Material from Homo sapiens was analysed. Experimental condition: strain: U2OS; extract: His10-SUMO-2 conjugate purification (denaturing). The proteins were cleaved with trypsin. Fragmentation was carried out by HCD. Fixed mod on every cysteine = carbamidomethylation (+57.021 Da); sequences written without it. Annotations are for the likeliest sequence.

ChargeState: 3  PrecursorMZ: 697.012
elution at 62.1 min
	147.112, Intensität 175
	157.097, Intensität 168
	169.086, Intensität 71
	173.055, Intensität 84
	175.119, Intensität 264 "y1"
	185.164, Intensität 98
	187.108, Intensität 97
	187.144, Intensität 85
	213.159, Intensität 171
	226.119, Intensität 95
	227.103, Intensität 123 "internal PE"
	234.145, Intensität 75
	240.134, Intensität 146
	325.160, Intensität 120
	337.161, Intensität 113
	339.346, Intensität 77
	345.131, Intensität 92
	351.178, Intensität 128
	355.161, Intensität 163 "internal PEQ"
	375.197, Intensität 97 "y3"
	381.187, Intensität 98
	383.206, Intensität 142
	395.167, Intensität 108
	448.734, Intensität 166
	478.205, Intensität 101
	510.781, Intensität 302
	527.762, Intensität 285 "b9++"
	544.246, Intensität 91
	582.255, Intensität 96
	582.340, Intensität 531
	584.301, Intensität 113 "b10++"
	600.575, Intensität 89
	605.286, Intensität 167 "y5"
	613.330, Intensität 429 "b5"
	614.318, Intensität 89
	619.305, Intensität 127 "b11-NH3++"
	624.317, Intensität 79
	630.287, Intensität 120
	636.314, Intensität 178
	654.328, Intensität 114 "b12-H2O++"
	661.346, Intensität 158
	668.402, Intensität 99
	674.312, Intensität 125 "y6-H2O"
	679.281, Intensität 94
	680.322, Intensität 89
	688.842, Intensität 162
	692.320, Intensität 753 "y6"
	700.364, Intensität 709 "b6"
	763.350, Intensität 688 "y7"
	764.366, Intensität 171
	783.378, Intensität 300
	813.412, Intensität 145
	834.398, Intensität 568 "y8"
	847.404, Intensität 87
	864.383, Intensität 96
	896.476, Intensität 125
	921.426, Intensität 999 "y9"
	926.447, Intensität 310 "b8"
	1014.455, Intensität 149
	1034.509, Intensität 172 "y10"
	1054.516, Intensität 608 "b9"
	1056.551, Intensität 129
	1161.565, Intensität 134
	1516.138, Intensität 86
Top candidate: DRVEISPEQLSAASTEAER isolated at M+1
Est. probability: 0.90
Molecular formula: C85H142N26O35; Theoretical neutral mass: 2087.0131 Da; Intensity explained: 53%; Bonds covered: 11 of 18; From protein: Lys-63-specific deubiquitinase BRCC36 (BRCC3, P46736); Organism: Homo sapiens; Neutral mass: 2088.014 Da (M+1 peak)